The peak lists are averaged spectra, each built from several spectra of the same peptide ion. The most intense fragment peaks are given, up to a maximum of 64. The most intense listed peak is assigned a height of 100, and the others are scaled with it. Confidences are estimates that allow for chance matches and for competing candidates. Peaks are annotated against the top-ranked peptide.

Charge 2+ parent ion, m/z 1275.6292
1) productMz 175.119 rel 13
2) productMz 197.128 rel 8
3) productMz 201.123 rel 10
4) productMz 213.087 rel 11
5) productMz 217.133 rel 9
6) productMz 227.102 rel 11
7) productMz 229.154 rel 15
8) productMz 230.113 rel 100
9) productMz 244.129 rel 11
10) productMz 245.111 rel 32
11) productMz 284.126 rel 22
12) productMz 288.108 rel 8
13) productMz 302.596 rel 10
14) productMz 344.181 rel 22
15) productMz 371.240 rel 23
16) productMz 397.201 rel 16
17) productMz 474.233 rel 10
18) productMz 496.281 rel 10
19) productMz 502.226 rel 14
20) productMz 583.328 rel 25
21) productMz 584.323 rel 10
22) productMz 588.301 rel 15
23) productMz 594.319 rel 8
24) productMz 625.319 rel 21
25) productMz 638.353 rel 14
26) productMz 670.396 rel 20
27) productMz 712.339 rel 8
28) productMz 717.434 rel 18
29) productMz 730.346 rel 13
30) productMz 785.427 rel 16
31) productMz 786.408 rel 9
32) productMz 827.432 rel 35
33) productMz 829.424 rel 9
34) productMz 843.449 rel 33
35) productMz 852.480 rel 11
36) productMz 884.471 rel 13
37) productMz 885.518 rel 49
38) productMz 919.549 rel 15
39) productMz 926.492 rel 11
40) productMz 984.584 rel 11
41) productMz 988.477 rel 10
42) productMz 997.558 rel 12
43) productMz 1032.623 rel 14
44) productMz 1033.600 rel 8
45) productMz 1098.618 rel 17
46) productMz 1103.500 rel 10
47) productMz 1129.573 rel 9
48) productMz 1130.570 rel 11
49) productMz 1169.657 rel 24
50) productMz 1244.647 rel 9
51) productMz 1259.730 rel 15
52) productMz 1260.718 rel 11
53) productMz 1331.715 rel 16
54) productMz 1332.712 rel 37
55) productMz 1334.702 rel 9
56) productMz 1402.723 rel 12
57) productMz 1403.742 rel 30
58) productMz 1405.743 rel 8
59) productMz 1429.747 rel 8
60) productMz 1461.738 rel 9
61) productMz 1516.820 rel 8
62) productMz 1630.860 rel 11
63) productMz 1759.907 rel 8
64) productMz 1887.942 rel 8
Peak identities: y1 = 175.12; y3 = 371.24; y6 = 670.40; y7 = 785.43; y8 = 884.47; y9 = 997.56; y10 = 1098.62; y11 = 1169.66; y12 = 1332.71; y13 = 1403.74; y14 = 1516.82; y15 = 1630.86; y16 = 1759.91; y18 = 1887.94; EGIP internal = 397.20
First choice: LFDW(co2)GGAENLAYATLVDEGIPVR, probability 99%
Modified residues: carboxylation on W4 | Chemical formula: C116H172N28O37 | Monoisotopic mass: 2549.2438 Da | Intensity explained: 25% | Backbone bonds with an ion: 14 of 22 | Taxon: Escherichia coli | Residues the ladder does not order: L1-G5, G6-A7, E18-I20, P21-V22

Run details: The sample was sourced from Escherichia coli. Method used for fragmentation: HCD.